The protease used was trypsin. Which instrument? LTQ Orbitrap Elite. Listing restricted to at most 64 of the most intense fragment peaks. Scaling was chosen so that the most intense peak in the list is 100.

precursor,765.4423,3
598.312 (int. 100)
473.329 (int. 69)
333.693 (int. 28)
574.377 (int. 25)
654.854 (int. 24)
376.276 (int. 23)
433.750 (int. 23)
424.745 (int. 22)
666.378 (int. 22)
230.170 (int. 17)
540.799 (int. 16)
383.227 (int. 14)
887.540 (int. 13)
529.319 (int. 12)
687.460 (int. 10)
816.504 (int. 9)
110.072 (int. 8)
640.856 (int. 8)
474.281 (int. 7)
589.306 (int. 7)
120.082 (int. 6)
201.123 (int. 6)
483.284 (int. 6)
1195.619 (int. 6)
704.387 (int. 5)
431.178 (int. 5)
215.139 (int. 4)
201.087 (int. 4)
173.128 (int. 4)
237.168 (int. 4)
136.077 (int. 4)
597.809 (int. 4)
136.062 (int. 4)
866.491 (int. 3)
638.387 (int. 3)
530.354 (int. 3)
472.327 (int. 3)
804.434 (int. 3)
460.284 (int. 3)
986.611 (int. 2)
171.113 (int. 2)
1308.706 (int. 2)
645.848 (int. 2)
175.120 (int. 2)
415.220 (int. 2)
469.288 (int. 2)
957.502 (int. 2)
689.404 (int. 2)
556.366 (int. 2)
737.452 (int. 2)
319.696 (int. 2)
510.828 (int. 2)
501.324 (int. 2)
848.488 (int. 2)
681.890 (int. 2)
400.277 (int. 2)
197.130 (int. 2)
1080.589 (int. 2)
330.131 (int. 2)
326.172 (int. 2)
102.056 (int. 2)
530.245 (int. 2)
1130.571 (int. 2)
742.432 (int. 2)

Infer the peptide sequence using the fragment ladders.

Precursor at m/z 765.4423 and 3+, hence neutral mass 2293.305 Da.

Take water plus a proton (19.018) as the start and read the y series from the C-terminus:
y1 376.276: +357.258 = K(+229.16)
y2 473.329: +97.053 = P
y3 574.377: +101.048 = T
y4 687.460: +113.083 = L/I
y5 816.504: +129.044 = E
y6 887.540: +71.036 = A
y7 986.611: +99.071 = V
Remaining mass between the last y ion and MH+: 1307.70 = a gap, left open

The b ions, taken from the N-terminus, build up from a proton (1.007):
b2 400.277: +399.270 = maybe A + V, or G + L/I, after taking off the terminal +229.16; order not shown
b3 529.319: +129.042 = E
b4 666.378: +137.059 = H
b6 866.491: +200.113 = maybe L/I + S, or T + V; order not shown
b8 1080.589: +214.098 = maybe D + V; order not shown
b9 1195.619: +115.030 = D
b10 1308.706: +113.087 = L/I

That gives [399.270]EH[200.113][214.098]DLVAELTPK(+229.16); these steps do not settle the rest. Mass does not tell L from I, so L stands for either.

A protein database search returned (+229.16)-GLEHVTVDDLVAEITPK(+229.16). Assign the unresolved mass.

399.270 = (+229.16)-GL (calculated 399.268)
200.113 = VT (calculated 200.116)
214.098 = VD (calculated 214.095)
The peptide's calculated mass is 2293.294 Da.

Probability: 99%
Ions assigned:
* 102.056 = immonium E
* 110.072 = immonium H
* 171.113 = internal VA
* 173.128 = internal VT-CO
* 197.130 = internal IT-H2O
* 201.087 = internal AE
* 201.123 = internal VT
* 215.139 = internal IT
* 230.170 = intact tag
* 237.168 = y2^2
* 330.131 = internal VDD
* 333.693 = b4^2
* 376.276 = y1
* 383.227 = b5^2
* 400.277 = b2
* 415.220 = internal VTVD
* 424.745 = b6-H2O^2
* 431.178 = internal TVDD
* 433.750 = b6^2
* 473.329 = y2
* 474.281 = b7-H2O^2
* 483.284 = b7^2
* 501.324 = a3
* 529.319 = b3
* 540.799 = b8^2
* 556.366 = y3-H2O
* 574.377 = y3
* 589.306 = b9-H2O^2
* 598.312 = b9^2
* 638.387 = a4
* 645.848 = b10-H2O^2
* 654.854 = b10^2
* 666.378 = b4
* 687.460 = y4
* 704.387 = b11^2
* 804.434 = b13^2
* 816.504 = y5
* 848.488 = b6-H2O
* 866.491 = b6
* 887.540 = y6
* 986.611 = y7
* 1080.589 = b8
* 1195.619 = b9
* 1308.706 = b10